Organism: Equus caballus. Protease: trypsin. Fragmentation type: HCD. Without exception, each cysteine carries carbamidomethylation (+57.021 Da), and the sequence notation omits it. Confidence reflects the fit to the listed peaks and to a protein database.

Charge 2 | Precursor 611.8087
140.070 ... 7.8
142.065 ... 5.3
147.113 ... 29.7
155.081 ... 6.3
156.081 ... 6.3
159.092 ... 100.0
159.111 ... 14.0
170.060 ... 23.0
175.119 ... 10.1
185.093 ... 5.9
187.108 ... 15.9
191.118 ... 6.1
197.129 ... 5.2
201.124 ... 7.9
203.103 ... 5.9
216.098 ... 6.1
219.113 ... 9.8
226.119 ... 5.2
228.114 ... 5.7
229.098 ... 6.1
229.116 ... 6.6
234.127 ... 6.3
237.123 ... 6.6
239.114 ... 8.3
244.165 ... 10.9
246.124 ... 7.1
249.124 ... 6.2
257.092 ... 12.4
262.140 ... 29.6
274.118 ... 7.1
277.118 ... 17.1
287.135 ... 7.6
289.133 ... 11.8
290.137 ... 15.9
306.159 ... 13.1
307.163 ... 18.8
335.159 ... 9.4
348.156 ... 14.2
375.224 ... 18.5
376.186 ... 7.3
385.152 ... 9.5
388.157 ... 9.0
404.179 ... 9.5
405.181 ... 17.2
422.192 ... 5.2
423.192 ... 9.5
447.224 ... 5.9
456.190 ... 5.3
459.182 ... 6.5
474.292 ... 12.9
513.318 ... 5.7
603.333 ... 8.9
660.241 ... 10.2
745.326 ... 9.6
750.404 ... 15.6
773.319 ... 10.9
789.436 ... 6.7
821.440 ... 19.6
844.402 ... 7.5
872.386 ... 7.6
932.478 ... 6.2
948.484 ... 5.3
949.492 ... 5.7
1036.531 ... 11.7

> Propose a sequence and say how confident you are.
WSQAFEVLDK
P(correct): 99%

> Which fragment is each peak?
y1 147.113; y2 262.140; y3 375.224; y4 474.292; y5 603.333; y6 750.404; y7 821.440; y8 949.492; y9 1036.531; b2 274.118; y8-NH3 932.478; b3-NH3 385.152; b4-NH3 456.190; a2 246.124; int. SQA 287.135; int. AFE 348.156; int. FEV 376.186; int. AFEV 447.224; W immonium 159.092

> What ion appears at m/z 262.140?
m/z 262.140 = y2; the last 2 residues (DK), charge 1+.

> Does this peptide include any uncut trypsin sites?
No, none.